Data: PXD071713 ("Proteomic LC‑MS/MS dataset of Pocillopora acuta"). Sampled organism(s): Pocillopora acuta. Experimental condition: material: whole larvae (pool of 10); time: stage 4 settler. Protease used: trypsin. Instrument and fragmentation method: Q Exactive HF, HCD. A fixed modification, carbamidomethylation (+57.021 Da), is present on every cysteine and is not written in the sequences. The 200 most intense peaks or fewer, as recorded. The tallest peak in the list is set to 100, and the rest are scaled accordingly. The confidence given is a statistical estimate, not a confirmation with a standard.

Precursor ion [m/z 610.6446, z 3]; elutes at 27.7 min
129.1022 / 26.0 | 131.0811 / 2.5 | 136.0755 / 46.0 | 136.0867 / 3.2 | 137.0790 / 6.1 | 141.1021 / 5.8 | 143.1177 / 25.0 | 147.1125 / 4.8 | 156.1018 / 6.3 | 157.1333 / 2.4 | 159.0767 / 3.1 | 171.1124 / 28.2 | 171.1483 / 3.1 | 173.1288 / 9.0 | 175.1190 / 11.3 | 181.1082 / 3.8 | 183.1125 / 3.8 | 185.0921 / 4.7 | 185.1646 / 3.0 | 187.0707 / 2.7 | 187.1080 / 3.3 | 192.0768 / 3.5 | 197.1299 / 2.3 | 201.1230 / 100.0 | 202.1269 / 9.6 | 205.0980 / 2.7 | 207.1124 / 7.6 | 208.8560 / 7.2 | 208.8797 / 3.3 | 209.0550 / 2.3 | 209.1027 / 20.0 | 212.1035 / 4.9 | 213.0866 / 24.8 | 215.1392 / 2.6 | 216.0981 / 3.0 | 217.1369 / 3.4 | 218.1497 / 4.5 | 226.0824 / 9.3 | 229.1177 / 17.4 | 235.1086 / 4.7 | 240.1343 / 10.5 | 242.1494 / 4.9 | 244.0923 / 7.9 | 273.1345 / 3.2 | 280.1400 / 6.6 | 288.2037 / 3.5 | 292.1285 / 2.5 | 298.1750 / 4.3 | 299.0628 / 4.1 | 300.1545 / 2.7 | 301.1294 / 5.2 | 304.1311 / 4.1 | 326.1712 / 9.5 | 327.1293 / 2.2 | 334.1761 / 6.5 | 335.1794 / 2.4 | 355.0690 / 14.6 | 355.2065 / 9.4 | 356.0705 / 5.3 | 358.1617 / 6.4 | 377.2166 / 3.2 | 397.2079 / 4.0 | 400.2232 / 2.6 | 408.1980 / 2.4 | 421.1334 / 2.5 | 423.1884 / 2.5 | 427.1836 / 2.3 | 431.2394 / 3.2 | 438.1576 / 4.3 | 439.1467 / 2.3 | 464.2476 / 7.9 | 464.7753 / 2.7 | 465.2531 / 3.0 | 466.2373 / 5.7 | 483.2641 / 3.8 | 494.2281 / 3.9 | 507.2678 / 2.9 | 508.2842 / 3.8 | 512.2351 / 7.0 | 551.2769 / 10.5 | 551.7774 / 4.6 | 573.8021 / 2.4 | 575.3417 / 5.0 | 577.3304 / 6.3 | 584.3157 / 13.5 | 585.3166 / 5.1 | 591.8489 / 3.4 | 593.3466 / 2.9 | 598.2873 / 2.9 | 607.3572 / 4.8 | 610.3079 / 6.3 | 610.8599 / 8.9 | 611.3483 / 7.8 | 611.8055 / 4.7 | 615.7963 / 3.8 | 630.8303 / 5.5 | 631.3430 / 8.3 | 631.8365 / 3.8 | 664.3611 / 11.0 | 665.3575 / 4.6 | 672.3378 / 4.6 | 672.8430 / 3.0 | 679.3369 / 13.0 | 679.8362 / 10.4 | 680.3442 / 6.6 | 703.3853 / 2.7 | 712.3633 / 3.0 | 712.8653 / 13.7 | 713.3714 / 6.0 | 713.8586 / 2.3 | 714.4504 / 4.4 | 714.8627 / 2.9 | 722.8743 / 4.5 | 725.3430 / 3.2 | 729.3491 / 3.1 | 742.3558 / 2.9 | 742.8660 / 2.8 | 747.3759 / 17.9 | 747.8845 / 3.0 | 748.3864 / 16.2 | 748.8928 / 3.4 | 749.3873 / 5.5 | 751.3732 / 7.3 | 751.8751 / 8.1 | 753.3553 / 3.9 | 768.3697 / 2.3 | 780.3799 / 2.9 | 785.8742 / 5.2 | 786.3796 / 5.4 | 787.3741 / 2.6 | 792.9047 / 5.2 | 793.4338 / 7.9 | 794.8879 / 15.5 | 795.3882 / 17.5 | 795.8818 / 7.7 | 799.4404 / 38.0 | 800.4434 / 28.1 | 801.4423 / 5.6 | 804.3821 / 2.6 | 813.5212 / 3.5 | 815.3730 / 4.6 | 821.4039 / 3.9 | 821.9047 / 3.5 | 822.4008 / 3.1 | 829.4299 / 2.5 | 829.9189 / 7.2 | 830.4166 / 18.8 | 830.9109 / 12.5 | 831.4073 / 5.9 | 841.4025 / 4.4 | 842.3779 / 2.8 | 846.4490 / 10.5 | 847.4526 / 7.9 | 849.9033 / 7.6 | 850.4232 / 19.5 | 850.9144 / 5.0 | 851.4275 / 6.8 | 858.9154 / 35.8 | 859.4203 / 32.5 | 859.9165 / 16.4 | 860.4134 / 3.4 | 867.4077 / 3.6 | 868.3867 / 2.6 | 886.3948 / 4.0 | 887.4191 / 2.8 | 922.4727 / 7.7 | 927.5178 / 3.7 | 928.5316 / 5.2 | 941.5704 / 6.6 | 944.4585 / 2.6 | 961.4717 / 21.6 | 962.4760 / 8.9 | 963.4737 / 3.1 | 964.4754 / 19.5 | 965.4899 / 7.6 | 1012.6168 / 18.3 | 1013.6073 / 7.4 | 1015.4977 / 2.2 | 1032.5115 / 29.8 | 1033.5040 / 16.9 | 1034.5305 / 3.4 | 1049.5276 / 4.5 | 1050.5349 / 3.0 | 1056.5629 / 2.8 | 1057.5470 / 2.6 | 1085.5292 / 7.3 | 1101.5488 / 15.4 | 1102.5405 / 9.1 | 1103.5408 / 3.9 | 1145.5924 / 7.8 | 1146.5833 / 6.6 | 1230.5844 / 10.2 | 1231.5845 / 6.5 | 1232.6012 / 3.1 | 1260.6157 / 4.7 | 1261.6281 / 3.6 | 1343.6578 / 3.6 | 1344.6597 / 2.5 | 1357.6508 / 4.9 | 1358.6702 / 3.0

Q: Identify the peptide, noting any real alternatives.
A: IGASGTLEHNWSLSTTR
ID confidence: high
Other candidates: -

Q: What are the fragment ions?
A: y1 +R 175.12 | y3 +TT 377.22 | y4 +S 464.25 | y5 +L 577.33 | y6 +S 664.36 | y8 +NW 964.48 | y9 +H 1101.55 | y9++ 551.28 | y10 +E 1230.58 | y10++ 615.80 | y11 +L 1343.66 | y11++ 672.34 | y13++ +GT 751.37 | y14++ +S 794.89 | y16++ +GA 858.92 | b2 +IG 171.11 | b3 +A 242.15 | y12-H2O++ 713.86 | y15-H2O++ 821.40 | a2 143.12 | internal GAS 216.10 | y4 isotope 465.25 | y9++ isotope 551.78 | y11++ isotope 672.84 | y13++ isotope 751.88 | y14++ isotope 795.39 | y15-H2O++ isotope 821.90 | y15-H2O++ 2nd isotope 822.40 | y16++ isotope 859.42 | y16++ 2nd isotope 859.92 | y16++ 3rd isotope 860.41 | y10 isotope 1231.58 | y11 isotope 1344.66

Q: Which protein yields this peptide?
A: Uncharacterized protein (pdam_00013932, A0A3M6U8G8, Pocillopora damicornis), residues 225 to 241; the same sequence is also encoded elsewhere (other genes: 3).

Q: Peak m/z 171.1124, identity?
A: The m/z 171.1124 peak is b2, meaning the first 2 residues (IG), charge 1+.